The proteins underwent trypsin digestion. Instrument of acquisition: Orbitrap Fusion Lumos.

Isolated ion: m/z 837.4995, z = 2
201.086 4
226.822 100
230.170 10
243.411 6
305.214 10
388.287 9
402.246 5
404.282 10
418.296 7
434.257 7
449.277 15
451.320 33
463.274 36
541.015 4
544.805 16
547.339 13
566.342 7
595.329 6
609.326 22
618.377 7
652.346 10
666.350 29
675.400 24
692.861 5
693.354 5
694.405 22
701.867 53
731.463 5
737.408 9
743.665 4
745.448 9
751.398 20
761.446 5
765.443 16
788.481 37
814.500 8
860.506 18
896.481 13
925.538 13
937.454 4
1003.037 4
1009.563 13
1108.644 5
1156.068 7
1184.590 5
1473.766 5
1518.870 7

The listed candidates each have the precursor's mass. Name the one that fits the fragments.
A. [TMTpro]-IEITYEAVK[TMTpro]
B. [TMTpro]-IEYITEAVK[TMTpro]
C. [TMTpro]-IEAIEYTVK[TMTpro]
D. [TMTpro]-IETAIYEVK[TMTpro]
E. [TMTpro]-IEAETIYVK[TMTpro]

C, namely [TMTpro]-IEAIEYTVK[TMTpro]. Matching b and y ions: 3 for A, 3 for B, 7 for C, 3 for D and 4 for E.

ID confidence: high, 99%
Assignments:
* 305.214 = tag ion
* 418.296 = b1
* 451.320 = y1
* 463.274 = y5-H2O(2+)
* 547.339 = b2
* 618.377 = b3
* 731.463 = b4
* 814.500 = y4
* 860.506 = b5
* 925.538 = y5-H2O
Probably co-isolated: [TMTpro]-ELQLHYENAVLMAGADK[TMTpro] (3+), giving b3 675.400, y4 694.405, y5 765.443, b4 788.481, y6 896.481, y7 1009.563